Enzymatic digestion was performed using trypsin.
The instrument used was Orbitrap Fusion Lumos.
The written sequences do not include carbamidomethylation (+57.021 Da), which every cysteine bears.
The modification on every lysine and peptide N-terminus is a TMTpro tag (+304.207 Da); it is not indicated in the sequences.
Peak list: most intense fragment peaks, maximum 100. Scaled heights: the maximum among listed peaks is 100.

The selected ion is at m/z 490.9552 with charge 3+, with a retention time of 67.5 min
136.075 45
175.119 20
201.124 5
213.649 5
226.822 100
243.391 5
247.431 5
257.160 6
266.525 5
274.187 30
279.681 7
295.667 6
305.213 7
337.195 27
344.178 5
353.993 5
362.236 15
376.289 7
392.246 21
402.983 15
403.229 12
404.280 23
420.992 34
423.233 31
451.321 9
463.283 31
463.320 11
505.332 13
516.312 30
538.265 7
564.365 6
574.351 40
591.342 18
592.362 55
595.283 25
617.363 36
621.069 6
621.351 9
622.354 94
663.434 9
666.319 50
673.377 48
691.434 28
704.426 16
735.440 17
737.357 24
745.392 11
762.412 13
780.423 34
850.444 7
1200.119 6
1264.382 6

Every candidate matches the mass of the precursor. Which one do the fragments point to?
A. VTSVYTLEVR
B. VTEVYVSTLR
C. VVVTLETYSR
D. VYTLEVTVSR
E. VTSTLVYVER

A. In terms of matched b and y ions, the counts are 10 for A, 3 for B, 2 for C, 2 for D and 5 for E.

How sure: 99%
Fragment matches: 136.075: Imm-Y, 175.119: y1, 257.160: y2-NH3, 274.187: y2, 305.213: tag ion, 376.289: a1, 403.229: y3, 404.280: b1, 505.332: b2, 516.312: y4, 564.365: a3, 574.351: b3-H2O, 592.362: b3, 617.363: y5, 663.434: a4, 691.434: b4, 762.412: y6-H2O, 780.423: y6
Likely co-fragmented peptide: SVMLAAGDTFR/3 at m/z 491.27, with 423.233: y3, 538.265: y4, 595.283: y5, 622.354: b3, 666.319: y6, 735.440: b4, 737.357: y7, 850.444: y8